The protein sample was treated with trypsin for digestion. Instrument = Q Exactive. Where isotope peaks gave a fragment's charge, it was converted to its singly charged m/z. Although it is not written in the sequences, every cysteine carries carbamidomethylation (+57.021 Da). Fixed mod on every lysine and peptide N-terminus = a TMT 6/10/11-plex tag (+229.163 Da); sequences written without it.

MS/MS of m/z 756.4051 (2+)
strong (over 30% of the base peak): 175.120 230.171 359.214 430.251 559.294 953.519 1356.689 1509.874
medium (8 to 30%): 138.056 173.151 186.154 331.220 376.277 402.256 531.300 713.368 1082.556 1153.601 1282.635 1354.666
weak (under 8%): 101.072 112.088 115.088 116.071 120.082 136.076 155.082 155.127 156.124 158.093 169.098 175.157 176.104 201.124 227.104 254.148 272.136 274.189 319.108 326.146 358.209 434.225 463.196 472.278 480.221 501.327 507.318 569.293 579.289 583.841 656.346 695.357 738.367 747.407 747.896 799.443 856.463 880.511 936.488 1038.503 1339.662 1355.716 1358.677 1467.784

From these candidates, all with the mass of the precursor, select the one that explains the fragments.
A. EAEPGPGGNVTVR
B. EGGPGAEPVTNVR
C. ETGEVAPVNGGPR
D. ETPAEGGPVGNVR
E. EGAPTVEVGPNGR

The answer is A, EAEPGPGGNVTVR. The b and y ion matches total 13 for A, 4 for B, 3 for C, 4 for D and 3 for E.

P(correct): 99%
Explained peaks: 230.171 = tag ion, 953.519 = y10, 559.294 = b3, 359.214 = b1, 175.120 = y1, 430.251 = b2, 331.220 = a1, 531.300 = a3, 1153.601 = y12, 713.368 = b5, 402.256 = a2, 1082.556 = y11, 480.221 = int PGPGGN, 112.088 = immonium R-NH3, 201.124 = int VT, 326.146 = int PGGN, 158.093 = y1-NH3, 936.488 = y10-NH3, 747.896 = precursor-NH3 2+, 856.463 = y9, 799.443 = y8, 1038.503 = b9, 747.407 = precursor-H2O 2+, 695.357 = b5-H2O, 155.082 = int PG, 274.189 = y2, 656.346 = b4, 358.209 = y3-NH3, 227.104 = int EP